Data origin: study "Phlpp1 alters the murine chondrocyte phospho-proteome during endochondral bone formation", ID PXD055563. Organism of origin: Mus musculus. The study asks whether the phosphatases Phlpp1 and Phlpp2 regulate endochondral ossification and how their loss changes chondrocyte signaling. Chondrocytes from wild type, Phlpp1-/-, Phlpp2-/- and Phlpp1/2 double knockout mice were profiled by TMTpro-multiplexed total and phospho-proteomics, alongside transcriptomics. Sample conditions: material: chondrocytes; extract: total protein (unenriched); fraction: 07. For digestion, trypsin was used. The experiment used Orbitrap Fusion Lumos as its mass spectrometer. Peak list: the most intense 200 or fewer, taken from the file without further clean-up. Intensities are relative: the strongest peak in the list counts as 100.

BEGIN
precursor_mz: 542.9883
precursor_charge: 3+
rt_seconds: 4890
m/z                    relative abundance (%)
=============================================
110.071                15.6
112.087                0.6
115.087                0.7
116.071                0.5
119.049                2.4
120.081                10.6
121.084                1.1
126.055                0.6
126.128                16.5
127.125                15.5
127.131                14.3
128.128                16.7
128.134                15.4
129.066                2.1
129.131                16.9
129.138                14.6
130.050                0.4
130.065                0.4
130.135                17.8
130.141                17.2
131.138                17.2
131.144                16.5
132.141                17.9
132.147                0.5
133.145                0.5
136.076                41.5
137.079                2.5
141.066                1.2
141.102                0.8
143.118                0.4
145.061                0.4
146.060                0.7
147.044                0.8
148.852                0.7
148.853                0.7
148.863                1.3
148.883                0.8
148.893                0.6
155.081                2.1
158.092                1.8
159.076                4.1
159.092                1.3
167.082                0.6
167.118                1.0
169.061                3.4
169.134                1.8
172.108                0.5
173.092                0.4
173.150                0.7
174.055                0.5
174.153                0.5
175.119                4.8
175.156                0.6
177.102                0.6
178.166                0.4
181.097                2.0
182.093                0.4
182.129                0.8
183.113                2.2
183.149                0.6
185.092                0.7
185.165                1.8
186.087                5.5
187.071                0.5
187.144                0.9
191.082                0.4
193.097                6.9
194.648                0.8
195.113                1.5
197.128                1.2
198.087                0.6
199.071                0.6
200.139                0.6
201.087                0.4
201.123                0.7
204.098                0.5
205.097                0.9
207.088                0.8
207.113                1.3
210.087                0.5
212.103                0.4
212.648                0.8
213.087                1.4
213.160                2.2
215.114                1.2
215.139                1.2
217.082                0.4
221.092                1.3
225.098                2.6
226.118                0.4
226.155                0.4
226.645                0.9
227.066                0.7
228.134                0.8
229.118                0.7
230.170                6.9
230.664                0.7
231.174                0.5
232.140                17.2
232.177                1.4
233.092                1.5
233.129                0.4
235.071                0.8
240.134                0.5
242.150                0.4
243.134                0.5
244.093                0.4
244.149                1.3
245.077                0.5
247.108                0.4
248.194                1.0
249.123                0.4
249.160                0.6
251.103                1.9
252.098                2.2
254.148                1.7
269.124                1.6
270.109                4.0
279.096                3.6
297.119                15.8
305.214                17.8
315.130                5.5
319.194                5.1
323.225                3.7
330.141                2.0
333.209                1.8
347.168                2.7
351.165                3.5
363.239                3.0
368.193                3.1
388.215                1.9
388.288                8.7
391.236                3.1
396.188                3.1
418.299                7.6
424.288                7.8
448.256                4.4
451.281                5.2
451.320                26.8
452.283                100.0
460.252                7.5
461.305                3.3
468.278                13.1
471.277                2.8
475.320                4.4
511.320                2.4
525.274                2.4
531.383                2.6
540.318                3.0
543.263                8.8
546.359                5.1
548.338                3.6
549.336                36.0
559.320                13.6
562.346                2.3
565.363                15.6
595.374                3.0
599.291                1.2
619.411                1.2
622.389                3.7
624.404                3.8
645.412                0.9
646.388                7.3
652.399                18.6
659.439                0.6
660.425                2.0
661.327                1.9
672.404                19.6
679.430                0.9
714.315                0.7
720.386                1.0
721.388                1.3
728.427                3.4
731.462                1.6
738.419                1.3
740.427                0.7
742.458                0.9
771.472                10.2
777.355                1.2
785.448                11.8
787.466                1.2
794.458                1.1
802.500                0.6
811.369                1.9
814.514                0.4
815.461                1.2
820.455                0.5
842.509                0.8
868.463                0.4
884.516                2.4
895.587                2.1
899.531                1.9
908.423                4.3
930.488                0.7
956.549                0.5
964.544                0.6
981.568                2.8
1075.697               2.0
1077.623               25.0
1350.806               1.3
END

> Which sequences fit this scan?
(tmtpro)-FPPPVGYNK(tmtpro) (prob. 99%)

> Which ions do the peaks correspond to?
120.081: imm(F) | 121.084: imm(F) 13C | 126.128: reporter | 127.125: reporter | 127.131: reporter | 128.128: reporter | 128.134: reporter | 129.131: reporter | 129.138: reporter | 130.135: reporter | 130.141: reporter | 131.138: reporter | 131.144: reporter | 132.141: reporter | 132.147: reporter | 133.145: reporter | 136.076: imm(Y) | 137.079: imm(Y) 13C | 167.118: int(PP-CO) | 169.134: int(PV-CO) | 193.097: int(GY-CO) | 195.113: int(PP) | 197.128: int(PV) | 221.092: int(GY) | 254.148: int(PVG) | 305.214: tag ion | 391.236: int(PPPV) | 424.288: a1 | 448.256: int(PPPVG) | 451.320: y1 | 452.283: b1 | 548.338: y2-NH3 | 549.336: b2 | 565.363: y2 | 646.388: b3 | 728.427: y3 | 785.448: y4 | 814.514: a5 | 842.509: b5 | 884.516: y5 | 899.531: b6 | 964.544: y6-NH3 | 981.568: y6

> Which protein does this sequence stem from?
Fragile X messenger ribonucleoprotein 1 (Fmr1, P35922), residues 49 to 57.

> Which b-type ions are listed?
b1, b2, b3, b5 and b6.